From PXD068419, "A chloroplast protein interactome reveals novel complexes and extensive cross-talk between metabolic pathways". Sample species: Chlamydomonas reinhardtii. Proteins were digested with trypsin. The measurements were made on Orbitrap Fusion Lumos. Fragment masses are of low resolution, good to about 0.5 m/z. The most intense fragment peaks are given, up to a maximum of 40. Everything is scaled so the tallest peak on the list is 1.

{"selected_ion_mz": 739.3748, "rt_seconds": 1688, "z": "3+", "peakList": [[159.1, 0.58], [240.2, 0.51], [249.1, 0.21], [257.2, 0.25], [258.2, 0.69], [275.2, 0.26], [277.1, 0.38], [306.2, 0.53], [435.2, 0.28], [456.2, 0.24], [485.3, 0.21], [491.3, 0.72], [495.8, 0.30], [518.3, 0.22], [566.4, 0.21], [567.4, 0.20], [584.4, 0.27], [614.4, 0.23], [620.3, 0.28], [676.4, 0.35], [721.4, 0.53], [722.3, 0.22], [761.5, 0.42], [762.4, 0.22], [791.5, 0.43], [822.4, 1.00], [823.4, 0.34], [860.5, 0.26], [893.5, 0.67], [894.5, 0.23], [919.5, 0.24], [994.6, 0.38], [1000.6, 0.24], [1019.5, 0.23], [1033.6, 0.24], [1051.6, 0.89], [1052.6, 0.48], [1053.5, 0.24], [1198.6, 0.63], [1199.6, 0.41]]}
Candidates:
  SAFEKLDKVFGTATTESEQK - very high, 99%
Modified residues: none
Molecular formula: C97H154N24O35
Intensity explained: 72%
Bond coverage: 15 of 19
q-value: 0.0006
Organism: Chlamydomonas reinhardtii
Order not shown by the fragments: S1-A2, K5-L6, S17-E18, Q19-K20
Peak labels:
| m/z | ion |
|---|---|
| 275.2 | y2 |
| 491.3 | y4 |
| 620.3 | y5 |
| 721.4 | y6 |
| 822.4 | y7 |
| 893.5 | y8 |
| 994.6 | y9 |
| 1051.6 | y10 |
| 1198.6 | y11 |
| 159.1 | b2 |
| 306.2 | b3 |
| 435.2 | b4 |
| 676.4 | b6 |
| 791.5 | b7 |
| 919.5 | b8 |
| 257.2 | y2-H2O |
| 258.2 | y2-NH3 |
| 1033.6 | y10-H2O |
| 1000.6 | b9-H2O |
| 722.3 | y6 13C |
| 823.4 | y7 13C |
| 894.5 | y8 13C |
| 1052.6 | y10 13C |
| 1199.6 | y11 13C |